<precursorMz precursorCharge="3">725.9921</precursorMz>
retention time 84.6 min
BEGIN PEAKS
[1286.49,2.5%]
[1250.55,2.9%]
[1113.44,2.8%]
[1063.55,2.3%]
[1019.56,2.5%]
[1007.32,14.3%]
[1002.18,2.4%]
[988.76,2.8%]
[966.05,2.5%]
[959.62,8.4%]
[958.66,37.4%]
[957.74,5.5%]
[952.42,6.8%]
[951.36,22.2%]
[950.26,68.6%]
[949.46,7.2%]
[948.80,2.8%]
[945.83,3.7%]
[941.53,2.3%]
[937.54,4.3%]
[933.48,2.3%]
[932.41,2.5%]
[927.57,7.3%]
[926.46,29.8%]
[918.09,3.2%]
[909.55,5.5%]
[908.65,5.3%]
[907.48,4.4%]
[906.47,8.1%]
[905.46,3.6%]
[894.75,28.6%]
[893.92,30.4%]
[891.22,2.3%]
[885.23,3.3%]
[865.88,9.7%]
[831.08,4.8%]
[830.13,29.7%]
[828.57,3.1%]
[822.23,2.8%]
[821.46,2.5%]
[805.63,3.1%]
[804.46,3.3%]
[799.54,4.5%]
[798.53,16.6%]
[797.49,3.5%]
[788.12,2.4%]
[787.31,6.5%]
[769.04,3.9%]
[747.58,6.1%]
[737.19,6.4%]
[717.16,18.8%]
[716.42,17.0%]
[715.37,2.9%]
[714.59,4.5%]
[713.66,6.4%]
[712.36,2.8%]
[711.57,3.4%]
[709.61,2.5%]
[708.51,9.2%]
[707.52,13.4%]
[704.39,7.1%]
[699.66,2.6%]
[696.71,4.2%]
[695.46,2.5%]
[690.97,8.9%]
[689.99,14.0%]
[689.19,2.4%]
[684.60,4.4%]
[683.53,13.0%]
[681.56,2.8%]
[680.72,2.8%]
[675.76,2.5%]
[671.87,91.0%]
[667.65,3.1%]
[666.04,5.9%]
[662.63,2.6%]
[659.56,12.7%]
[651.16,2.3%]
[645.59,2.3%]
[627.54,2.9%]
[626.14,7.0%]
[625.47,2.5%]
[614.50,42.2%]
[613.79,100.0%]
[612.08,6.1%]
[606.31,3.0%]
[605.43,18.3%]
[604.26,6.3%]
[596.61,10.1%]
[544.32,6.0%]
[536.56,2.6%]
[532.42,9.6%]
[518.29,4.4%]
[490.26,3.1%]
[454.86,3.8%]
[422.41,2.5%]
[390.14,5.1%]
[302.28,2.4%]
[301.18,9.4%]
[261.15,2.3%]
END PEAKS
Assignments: b2 at 261.15, b3 at 390.14, y3 at 422.41, b5 at 518.29, y8²⁺ at 532.42, y14³⁺ at 596.61, y9²⁺ at 613.79, y5 at 683.53, y5 iso1 at 684.60, b11²⁺ at 689.99, b6 at 704.39, y6 at 798.53, y6 iso1 at 799.54, y12²⁺ at 830.13, y13²⁺ at 865.88, y14²⁺ at 893.92, y7 at 926.46, y7 iso1 at 927.57, b8 at 950.26, b8 iso1 at 951.36, y15²⁺ at 958.66, y16²⁺ at 1007.32, y8 at 1063.55, b9 at 1113.44, b10 at 1250.55
Shortlist:
1) YPEGAWMDYHQDFNLQR[+6.0201], confident
Theoretical neutral mass: 2174.9576 Da | Error: -1.4 ppm | Bond coverage: 12 of 16 | Source protein: Methionine aminopeptidase 2 (MAP2, P38174) | Position in protein: 67-83 | Organism: Saccharomyces cerevisiae | Residues whose order the peaks leave open: M7-D8, F13-N14, L15-R17

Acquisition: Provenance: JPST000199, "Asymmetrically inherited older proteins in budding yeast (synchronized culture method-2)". The biological material was derived from Saccharomyces cerevisiae. Conditions of this sample: run type: fraction series; material: daughter cells; time: one synchronized cell cycle from virgin G1 cells; fraction: 4. For digestion, trypsin was used. The mass spectrometer was LTQ Orbitrap. The fragment scans are low resolution (about ±0.5 m/z).